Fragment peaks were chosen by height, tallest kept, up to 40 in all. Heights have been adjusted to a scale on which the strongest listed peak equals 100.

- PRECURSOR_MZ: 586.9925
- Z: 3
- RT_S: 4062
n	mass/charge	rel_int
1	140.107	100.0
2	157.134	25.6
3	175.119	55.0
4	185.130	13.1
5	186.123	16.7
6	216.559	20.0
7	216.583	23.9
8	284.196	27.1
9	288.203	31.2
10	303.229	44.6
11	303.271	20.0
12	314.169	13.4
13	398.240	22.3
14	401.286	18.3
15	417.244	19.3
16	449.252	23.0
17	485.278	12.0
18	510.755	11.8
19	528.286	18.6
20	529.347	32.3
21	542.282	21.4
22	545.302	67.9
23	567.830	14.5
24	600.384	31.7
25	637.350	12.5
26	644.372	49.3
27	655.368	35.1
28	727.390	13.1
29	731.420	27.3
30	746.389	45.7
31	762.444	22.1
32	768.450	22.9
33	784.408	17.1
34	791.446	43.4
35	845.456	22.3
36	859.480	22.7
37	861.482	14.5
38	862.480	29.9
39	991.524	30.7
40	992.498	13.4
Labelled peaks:
y1	175.119
b2	284.196
y2	288.203
int K[Propionyl]E	314.169
y3	417.244
b7(2+)	449.252
b4	542.282
y4	545.302
b5-H2O	637.350
y5	644.372
b5	655.368
b12-H2O(2+)	727.390
b6	768.450
y6	791.446
y7-NH3	845.456
y7	862.480
y8	991.524
Candidates:
- VK[Propionyl]EEIIEAFVQELR: 0.85
- something unlisted: 0.15
PTMs: propionylation on K2
Chemical formula: C80H131N19O25
Monoisotopic mass: 1757.9564 Da
Mass error: -0.4 ppm
Share of listed intensity explained: 47%
Bonds covered: 11 of 13
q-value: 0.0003
From protein: Vasodilator-stimulated phosphoprotein (VASP, P50552)
Residues: 362-375
Species: Homo sapiens
Precursor neutral mass: 1757.956 Da

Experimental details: organism=Homo sapiens. The sample: strain: U2OS; material: cells (histone gel bands from total extract). Proteins were digested with trypsin. The mass spectrometer used was Q Exactive HF, with HCD as the fragmentation method.